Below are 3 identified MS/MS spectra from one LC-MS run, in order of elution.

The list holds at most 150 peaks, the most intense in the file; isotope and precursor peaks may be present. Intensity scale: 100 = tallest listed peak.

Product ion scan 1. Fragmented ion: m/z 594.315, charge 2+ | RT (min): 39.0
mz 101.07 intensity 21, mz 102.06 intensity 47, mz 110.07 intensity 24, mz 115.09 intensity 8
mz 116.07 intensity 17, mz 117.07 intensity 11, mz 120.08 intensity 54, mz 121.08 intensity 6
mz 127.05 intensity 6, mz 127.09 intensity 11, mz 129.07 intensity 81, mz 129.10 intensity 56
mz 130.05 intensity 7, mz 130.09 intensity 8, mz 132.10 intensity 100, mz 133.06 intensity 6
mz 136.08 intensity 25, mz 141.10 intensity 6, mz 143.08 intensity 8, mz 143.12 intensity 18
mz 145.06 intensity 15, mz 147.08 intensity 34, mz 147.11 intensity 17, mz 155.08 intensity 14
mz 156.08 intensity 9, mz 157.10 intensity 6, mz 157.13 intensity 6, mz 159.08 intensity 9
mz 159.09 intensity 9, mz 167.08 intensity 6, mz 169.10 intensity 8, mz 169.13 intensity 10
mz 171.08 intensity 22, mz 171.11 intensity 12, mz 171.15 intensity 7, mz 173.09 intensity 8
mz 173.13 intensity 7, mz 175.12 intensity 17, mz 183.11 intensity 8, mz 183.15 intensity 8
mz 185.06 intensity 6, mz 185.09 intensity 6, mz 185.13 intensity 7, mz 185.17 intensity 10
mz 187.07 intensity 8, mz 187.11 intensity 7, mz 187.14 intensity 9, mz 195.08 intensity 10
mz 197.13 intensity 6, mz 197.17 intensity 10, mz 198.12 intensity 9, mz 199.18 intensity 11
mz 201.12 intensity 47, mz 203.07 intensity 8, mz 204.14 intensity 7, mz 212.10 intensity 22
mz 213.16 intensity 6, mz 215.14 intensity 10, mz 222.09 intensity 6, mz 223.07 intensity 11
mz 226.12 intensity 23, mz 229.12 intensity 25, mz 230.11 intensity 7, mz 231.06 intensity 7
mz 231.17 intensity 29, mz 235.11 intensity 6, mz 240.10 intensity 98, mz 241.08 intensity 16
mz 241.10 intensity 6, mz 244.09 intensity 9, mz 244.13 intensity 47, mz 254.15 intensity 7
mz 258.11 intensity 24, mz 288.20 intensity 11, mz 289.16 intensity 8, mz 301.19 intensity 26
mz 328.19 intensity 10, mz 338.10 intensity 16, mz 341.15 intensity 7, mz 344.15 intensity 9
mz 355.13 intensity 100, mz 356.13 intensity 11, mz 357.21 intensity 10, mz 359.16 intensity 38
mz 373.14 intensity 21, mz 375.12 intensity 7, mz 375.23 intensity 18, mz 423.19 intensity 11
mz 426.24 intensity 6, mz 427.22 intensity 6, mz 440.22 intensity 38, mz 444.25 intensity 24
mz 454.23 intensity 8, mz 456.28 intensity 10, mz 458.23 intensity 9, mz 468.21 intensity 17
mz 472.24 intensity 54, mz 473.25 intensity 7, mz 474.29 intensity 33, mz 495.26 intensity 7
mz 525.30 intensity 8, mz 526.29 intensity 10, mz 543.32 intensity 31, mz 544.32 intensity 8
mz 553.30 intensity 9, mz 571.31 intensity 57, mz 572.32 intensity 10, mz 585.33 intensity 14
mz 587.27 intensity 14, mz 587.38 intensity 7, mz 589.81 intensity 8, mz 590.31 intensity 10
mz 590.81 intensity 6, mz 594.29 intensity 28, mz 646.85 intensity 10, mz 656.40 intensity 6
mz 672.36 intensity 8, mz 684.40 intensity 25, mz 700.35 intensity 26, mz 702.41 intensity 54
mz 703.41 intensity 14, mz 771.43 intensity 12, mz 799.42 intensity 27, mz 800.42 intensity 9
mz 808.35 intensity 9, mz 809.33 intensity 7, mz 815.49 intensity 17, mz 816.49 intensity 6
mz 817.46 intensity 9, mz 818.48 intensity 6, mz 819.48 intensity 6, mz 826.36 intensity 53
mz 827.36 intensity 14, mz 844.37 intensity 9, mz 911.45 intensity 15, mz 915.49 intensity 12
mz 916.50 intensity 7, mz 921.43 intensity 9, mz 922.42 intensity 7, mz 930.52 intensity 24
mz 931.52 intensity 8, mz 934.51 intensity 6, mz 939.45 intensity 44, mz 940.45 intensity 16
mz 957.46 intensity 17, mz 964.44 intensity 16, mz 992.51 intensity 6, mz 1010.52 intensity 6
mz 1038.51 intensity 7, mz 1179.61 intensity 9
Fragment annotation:
132.10  y1
231.17  y2
587.38  y5
702.41  y6
815.49  y7
930.52  y8
258.11  b2
373.14  b3
844.37  b7
957.46  b8
213.16  y2-18
684.40  y6-18
240.10  b2-18
241.08  b2-17
355.13  b3-18
468.21  b4-18
826.36  b7-18
939.45  b8-18
1038.51  b9-18
102.06  a1
230.11  a2
328.19  internal DLV
344.15  internal DID
357.21  internal IDK
359.16  internal DKD
456.28  internal KDLV
472.24  internal DIDK
101.07  Q immonium
241.10  b2-18 M+1
356.13  b3-18 M+1
473.25  internal DIDK M+1
703.41  y6 M+1
816.49  y7 M+1
827.36  b7-18 M+1
931.52  y8 M+1
940.45  b8-18 M+1
Match: EQDIDKDLVI (confidence 0.99)

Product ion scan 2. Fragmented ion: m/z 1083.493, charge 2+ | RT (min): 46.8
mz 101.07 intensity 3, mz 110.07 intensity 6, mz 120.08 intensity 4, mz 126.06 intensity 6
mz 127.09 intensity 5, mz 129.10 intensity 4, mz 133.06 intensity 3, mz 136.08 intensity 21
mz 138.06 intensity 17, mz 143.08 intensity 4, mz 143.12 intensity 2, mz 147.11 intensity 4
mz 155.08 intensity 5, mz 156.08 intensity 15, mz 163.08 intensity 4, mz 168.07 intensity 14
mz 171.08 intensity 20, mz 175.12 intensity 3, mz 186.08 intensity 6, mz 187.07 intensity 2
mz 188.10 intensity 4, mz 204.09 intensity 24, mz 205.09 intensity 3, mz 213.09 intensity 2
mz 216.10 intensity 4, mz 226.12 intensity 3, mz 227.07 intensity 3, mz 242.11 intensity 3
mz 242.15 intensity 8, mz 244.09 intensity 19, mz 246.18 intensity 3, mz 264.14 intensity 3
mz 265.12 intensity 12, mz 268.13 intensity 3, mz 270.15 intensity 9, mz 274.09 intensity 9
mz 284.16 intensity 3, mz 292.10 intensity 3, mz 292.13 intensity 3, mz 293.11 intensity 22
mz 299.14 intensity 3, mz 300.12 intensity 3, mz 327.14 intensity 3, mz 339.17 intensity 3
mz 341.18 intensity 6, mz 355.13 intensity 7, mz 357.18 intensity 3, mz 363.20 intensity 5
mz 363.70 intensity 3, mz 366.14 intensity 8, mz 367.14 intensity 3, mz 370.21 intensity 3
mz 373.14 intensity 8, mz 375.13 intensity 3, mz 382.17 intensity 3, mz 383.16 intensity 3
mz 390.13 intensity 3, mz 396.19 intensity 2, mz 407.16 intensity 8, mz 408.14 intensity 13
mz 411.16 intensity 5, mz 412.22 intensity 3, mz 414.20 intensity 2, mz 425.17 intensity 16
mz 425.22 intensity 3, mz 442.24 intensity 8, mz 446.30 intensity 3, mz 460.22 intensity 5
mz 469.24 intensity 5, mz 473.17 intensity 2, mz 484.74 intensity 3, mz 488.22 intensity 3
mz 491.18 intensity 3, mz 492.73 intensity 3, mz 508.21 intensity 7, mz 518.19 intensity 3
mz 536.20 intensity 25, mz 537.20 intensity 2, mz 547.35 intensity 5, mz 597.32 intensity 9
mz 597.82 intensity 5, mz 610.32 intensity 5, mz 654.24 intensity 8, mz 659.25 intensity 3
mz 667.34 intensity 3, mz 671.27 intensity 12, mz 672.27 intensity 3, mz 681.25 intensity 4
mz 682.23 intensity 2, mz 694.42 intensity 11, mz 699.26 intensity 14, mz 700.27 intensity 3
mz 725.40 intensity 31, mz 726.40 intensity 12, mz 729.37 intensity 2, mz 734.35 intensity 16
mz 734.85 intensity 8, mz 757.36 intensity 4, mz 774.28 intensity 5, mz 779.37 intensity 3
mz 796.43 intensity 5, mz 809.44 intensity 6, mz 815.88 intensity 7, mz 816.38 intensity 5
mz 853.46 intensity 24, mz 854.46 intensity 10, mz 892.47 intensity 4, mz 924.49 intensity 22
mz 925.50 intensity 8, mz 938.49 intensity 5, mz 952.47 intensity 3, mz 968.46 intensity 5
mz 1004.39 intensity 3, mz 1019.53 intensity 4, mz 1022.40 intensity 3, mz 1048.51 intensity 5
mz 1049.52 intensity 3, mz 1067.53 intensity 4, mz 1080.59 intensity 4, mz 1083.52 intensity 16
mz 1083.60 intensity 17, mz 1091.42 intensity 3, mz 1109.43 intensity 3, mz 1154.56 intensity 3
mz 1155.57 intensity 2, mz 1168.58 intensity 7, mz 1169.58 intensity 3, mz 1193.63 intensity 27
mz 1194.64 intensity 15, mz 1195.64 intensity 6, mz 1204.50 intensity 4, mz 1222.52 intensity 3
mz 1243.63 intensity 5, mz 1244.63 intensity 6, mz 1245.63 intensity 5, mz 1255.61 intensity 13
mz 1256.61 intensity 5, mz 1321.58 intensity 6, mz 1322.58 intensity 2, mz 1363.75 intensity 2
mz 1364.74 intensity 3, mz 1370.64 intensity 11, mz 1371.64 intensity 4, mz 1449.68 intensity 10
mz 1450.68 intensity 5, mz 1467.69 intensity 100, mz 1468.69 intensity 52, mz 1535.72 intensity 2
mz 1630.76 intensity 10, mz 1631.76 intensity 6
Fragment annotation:
147.11  y1
246.18  y2
446.30  y4
547.35  y5
694.42  y6
809.44  y7
938.49  y8
1067.53  y9
1168.58  y10
1255.61  y11
1370.64  y12
1467.69  y13
734.35  y13^2
1630.76  y14
815.88  y14^2
293.11  b2
408.14  b3
536.20  b4
699.26  b5
129.10  y1-18
1449.68  y13-18
390.13  b3-18
518.19  b4-18
681.25  b5-18
682.23  b5-17
265.12  a2
508.21  a4
671.27  a5
300.12  internal PDS
355.13  internal EDQ-18
373.14  internal EDQ
407.16  internal DQY
659.25  internal PDSTEE
101.07  Q immonium
120.08  F immonium
136.08  Y immonium
537.20  b4 M+1
672.27  a5 M+1
700.27  b5 M+1
734.85  y13^2 M+1
816.38  y14^2 M+1
1169.58  y10 M+1
1256.61  y11 M+1
1371.64  y12 M+1
1450.68  y13-18 M+1
1468.69  y13 M+1
1631.76  y14 M+1
Match: YEDQYPDSTEEDFTSLVK (confidence 0.90)

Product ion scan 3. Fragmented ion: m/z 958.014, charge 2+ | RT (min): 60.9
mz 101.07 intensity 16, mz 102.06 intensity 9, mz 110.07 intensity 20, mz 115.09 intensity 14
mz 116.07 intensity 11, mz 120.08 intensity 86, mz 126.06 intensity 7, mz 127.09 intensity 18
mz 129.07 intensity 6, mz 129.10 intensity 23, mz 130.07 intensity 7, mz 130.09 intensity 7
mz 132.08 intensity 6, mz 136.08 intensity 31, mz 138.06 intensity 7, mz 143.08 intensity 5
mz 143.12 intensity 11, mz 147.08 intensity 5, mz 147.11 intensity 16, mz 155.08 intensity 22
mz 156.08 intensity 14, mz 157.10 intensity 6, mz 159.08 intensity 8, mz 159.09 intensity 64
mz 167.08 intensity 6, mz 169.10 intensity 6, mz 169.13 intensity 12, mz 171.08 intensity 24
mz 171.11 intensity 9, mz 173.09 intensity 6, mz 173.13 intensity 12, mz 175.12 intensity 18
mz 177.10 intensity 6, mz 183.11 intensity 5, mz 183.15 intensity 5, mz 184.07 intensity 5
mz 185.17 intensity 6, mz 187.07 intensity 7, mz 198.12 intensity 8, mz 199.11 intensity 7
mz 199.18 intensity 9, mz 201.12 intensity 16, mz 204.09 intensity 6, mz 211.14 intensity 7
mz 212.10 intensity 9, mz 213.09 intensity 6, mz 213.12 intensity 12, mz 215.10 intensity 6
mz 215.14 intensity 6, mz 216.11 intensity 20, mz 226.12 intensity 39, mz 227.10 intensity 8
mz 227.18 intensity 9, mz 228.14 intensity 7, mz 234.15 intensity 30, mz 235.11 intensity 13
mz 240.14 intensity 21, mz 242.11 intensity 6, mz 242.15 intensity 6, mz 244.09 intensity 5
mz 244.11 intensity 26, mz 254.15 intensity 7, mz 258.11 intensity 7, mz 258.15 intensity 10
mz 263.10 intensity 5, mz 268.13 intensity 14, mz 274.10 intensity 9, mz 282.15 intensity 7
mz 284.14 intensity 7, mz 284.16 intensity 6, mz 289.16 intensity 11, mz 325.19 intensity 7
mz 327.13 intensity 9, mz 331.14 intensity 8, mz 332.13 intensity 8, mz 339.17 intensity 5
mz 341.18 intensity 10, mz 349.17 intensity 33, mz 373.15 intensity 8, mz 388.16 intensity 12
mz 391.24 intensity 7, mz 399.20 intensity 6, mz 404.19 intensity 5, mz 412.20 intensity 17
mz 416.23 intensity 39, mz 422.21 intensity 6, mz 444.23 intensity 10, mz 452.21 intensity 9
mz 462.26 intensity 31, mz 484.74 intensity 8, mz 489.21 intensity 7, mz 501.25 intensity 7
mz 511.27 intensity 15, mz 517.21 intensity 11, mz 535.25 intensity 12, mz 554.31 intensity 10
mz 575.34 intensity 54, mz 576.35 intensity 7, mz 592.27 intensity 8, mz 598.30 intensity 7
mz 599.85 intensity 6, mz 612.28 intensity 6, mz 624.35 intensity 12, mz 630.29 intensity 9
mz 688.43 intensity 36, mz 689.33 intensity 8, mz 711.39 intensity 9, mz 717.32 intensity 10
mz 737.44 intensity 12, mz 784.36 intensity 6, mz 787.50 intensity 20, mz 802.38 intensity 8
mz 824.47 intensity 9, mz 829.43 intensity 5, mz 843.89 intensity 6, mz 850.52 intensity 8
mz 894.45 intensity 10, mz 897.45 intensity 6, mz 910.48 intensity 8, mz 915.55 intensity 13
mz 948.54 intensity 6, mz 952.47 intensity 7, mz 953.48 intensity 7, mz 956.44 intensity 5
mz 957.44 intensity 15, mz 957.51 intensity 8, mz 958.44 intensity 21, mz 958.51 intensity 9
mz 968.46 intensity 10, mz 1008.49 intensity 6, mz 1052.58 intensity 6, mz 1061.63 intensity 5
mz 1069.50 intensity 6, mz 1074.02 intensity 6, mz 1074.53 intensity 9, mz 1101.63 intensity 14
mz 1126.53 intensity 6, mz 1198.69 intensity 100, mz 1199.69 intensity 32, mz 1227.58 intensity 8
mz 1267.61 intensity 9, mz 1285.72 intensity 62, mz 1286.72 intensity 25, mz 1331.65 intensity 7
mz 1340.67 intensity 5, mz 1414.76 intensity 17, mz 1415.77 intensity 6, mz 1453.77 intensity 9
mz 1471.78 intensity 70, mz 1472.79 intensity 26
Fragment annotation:
147.11  y1
234.15  y2
349.17  y3
462.26  y4
575.34  y5
688.43  y6
787.50  y7
915.55  y8
1101.63  y9
1198.69  y10
599.85  y10^2
1285.72  y11
1414.76  y12
1471.78  y13
829.43  y14^2
201.12  b2
258.15  b3
444.23  b4
501.25  b5
630.29  b6
717.32  b7
1227.58  b11
1340.67  b12
1453.77  b13
129.10  y1-18
130.09  y1-17
183.11  b2-18
240.14  b3-18
612.28  b6-18
173.13  a2
416.23  a4
689.33  a7
159.08  internal GE-28
187.07  internal GE
199.18  internal IL-28
216.11  internal GW-28
227.18  internal IL
228.14  internal QV
244.11  internal GW
274.10  internal GES
284.14  internal PW
331.14  internal SGW
373.15  internal WGE
388.16  internal SGWG
412.20  internal PWQ
511.27  internal PWQV
624.35  internal PWQVI
737.44  internal PWQVIL
101.07  Q immonium
102.06  E immonium
159.09  W immonium
576.35  y5 M+1
1199.69  y10 M+1
1286.72  y11 M+1
1415.77  y12 M+1
1472.79  y13 M+1
Match: LSGWGESPWQVILLDSK (confidence 0.90)

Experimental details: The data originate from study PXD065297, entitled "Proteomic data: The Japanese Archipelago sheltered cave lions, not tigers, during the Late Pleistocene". Large felid subfossils from the Japanese Archipelago, long assumed to be tigers, were examined by ancient DNA, palaeoproteomics and radiocarbon dating to resolve their identity. Palaeoproteomics checked ancient bone peptides for lion- or tiger-diagnostic variants, using reference proteomes generated from bones of a modern museum lion and tiger; these runs are the modern reference specimens. Sample conditions: organism: Panthera tigris; material: bone; setting: modern museum specimen; extract: ammonium bicarbonate extraction, trypsin digestion. Peptides were generated by digestion with trypsin. Tandem mass spectra were obtained on Orbitrap Exploris 480 by means of HCD fragmentation.